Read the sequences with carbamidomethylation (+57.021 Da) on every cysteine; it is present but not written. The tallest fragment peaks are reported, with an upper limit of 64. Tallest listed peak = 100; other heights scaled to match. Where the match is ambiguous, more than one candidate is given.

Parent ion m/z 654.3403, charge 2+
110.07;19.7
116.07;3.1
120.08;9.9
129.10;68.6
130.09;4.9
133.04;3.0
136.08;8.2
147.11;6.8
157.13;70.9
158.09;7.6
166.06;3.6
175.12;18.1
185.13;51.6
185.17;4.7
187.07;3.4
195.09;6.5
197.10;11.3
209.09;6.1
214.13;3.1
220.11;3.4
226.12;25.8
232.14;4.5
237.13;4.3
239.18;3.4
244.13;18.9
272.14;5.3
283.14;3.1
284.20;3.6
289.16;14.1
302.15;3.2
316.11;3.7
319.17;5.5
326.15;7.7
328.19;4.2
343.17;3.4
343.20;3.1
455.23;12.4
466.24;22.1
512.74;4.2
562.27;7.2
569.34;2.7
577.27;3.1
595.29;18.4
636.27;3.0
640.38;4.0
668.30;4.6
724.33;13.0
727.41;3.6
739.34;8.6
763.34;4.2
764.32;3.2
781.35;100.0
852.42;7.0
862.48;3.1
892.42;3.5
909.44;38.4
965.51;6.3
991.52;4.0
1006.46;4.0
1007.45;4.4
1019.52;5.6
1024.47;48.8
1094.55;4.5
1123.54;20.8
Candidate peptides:
1) GRELLASYENR 99%
Formula: C55H90N18O19; Share of listed intensity explained: 16%; Protein match: Periplakin (Ppl, Q9R269); Order not shown by the fragments: G1-R2, Y8-E9
Peak identities:
Imm-Y: 136.08
y1-NH3: 158.09
y1: 175.12
b2-NH3: 197.10
b2: 214.13
y2-NH3: 272.14
y2: 289.16
b3-NH3: 326.15
b3: 343.17
b5: 569.34
b6: 640.38
y5: 668.30
b7: 727.41
y6: 739.34
y7: 852.42
y8: 965.51
a9: 991.52
b9: 1019.52
y9: 1094.55

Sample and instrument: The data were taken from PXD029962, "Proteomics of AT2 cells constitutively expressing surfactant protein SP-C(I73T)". The analysed material came from Mus musculus. Recorded for this sample: strain: C57BL/6J; material: isolated lung alveolar type 2 cells; genotype: Sftpc I73T knock-in with Emc3 deletion in AT2 cells (I73T/CreERT;Emc3 flox/flox). Protein digestion was performed with trypsin. How were the spectra acquired? On Q Exactive HF, using HCD.